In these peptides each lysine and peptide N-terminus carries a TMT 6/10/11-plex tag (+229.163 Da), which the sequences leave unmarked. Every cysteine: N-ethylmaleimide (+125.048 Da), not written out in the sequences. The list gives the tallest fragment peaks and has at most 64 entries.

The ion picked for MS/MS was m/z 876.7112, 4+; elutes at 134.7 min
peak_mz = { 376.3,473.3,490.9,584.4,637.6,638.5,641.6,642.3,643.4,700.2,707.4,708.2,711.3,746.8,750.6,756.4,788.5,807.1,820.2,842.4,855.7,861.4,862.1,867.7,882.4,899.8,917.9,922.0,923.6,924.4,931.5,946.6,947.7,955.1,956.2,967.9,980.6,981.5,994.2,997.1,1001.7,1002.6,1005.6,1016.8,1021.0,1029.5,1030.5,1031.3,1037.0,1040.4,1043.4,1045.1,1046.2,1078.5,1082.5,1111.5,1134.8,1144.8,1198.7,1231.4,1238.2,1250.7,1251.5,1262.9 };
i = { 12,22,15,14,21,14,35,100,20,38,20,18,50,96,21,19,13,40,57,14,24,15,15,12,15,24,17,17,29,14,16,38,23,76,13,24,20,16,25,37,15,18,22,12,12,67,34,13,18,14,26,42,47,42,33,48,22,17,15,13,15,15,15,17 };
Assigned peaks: 642.3 is y5, 923.6 is y8 +PAI, 980.6 is y9 +G, 490.9 is y9^2+, 946.6 is y18^2+, 997.1 is y19^2+ +T, 1082.5 is y21^2+ +GI, 1238.2 is y24^2+ +PSQ, 882.4 is b5, 1029.5 is b6 +F, 1262.9 is b21^2+, 643.4 is y5 iso1, 1030.5 is b6 iso1
Leading candidate: FPNYMFPSQGITPQGQIAGFIGPAIPQNQR
Match probability: 90%
Modified residues: only the fixed ones; Chemical formula: C158[13C]4H244N41[15N]O43S; Precursor mass error: +3.8 ppm; Matched intensity: 26%; Bond coverage: 8 of 29; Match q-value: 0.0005; Organism: Mus musculus; Observed mass: 3502.816 Da

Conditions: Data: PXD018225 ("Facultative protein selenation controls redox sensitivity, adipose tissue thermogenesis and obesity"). The sample was prepared from Mus musculus. Cleavage enzyme: trypsin. Instrument used: LTQ Orbitrap Velos. Fragmentation used: CID. Fragment tolerance: 0.5 m/z.